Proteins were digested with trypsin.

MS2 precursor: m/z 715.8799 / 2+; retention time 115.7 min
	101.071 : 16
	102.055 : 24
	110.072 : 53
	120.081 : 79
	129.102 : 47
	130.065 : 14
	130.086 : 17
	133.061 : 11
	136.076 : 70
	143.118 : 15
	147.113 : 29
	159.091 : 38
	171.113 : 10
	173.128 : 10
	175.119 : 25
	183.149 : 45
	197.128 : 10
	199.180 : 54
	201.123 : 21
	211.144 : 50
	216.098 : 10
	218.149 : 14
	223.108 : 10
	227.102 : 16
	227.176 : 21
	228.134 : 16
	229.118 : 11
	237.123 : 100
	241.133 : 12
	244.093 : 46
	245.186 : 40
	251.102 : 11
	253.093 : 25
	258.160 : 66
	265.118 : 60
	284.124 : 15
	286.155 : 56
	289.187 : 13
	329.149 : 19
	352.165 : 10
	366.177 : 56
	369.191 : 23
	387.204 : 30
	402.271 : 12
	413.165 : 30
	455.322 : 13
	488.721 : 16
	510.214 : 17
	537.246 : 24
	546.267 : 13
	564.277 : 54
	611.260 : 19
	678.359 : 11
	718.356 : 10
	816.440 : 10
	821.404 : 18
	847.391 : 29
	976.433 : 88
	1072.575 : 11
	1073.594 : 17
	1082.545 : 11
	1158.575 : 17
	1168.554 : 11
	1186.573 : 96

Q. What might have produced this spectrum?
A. DHLPTPGEEPLIL (confidence 99%)

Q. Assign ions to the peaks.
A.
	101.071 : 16 unassigned
	102.055 : 24 imm(E)
	110.072 : 53 imm(H)
	120.081 : 79 unassigned
	129.102 : 47 unassigned
	130.065 : 14 unassigned
	130.086 : 17 unassigned
	133.061 : 11 unassigned
	136.076 : 70 unassigned
	143.118 : 15 unassigned
	147.113 : 29 unassigned
	159.091 : 38 unassigned
	171.113 : 10 unassigned
	173.128 : 10 unassigned
	175.119 : 25 unassigned
	183.149 : 45 unassigned
	197.128 : 10 unassigned
	199.180 : 54 unassigned
	201.123 : 21 unassigned
	211.144 : 50 unassigned
	216.098 : 10 unassigned
	218.149 : 14 unassigned
	223.108 : 10 unassigned
	227.102 : 16 unassigned
	227.176 : 21 y2-H2O
	228.134 : 16 unassigned
	229.118 : 11 unassigned
	237.123 : 100 unassigned
	241.133 : 12 unassigned
	244.093 : 46 unassigned
	245.186 : 40 y2
	251.102 : 11 unassigned
	253.093 : 25 b2
	258.160 : 66 unassigned
	265.118 : 60 unassigned
	284.124 : 15 internal PGE
	286.155 : 56 unassigned
	289.187 : 13 unassigned
	329.149 : 19 unassigned
	352.165 : 10 unassigned
	366.177 : 56 b3
	369.191 : 23 unassigned
	387.204 : 30 unassigned
	402.271 : 12 unassigned
	413.165 : 30 internal PGEE
	455.322 : 13 y4
	488.721 : 16 b9(2+)
	510.214 : 17 unassigned
	537.246 : 24 b10(2+)
	546.267 : 13 b5-H2O
	564.277 : 54 b5
	611.260 : 19 unassigned
	678.359 : 11 unassigned
	718.356 : 10 b7
	816.440 : 10 unassigned
	821.404 : 18 unassigned
	847.391 : 29 b8
	976.433 : 88 b9
	1072.575 : 11 unassigned
	1073.594 : 17 unassigned
	1082.545 : 11 unassigned
	1158.575 : 17 a11
	1168.554 : 11 b11-H2O
	1186.573 : 96 b11